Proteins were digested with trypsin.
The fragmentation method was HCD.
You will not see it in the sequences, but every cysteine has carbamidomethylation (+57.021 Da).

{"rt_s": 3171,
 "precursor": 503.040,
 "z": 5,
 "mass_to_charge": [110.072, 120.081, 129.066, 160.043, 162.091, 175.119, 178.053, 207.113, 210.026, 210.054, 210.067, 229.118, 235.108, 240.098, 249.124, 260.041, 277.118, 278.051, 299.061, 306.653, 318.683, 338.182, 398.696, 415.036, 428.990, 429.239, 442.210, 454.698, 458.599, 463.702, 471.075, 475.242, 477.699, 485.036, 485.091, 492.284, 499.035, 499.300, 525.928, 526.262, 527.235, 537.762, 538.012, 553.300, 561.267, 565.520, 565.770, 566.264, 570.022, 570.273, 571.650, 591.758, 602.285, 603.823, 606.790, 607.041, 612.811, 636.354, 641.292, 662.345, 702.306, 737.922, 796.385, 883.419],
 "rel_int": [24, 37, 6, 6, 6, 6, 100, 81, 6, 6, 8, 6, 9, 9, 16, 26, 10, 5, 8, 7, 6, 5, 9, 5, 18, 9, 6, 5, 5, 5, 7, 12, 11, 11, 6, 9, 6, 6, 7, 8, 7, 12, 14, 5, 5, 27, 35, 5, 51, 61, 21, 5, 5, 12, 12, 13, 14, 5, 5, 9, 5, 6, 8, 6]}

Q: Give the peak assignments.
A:
| m/z | ion |
|---|---|
| 175.12 | y_1 |
| 338.18 | y_2 |
| 475.24 | y_3 |
| 306.65 | y_4++ |
| 796.39 | y_6 |
| 398.70 | y_6++ |
| 883.42 | y_7 |
| 442.21 | y_7++ |
| 612.81 | y_10++ |
| 662.35 | y_11++ |
| 525.93 | y_13+++ |
| 235.11 | b_2 |
| 207.11 | a_2 |
| 110.07 | H immonium |
| 120.08 | F immonium |
| 526.26 | y_13+++ isotope |

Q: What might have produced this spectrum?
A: SFESVDRDDHVEVLSPSHHYR
Confidence in the match: 99%
Alternative assignments: n/a